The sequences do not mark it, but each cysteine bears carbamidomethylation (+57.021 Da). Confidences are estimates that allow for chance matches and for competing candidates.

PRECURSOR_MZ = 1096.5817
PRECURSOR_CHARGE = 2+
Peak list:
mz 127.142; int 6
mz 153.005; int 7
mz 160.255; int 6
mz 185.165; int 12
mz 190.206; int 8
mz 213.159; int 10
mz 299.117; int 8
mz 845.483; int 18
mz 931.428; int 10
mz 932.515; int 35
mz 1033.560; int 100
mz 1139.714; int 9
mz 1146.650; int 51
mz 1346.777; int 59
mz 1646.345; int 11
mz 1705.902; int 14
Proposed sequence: IVAGFDNESLLTSGGLTIAGTR - 0.90
Modifications: none
Precursor error: +0.2 ppm
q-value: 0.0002
Source protein: Profilin (LOC113493455, A0A7E5VG37)
Measured neutral mass: 2191.149 Da
Order taken from the database: I1-V2, A3-E8, S9-L10, G14-R22
Assignments: {"y9": 845.483, "y10": 932.515, "y11": 1033.560, "y12": 1146.650, "y14": 1346.777, "b2": 213.159, "a2": 185.165}

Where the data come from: Species in the dataset: Spodoptera frugiperda and Trichoplusia ni. The digest was prepared with trypsin. Multiply charged fragments may be listed at their singly charged m/z, since the data were charge-deconvoluted.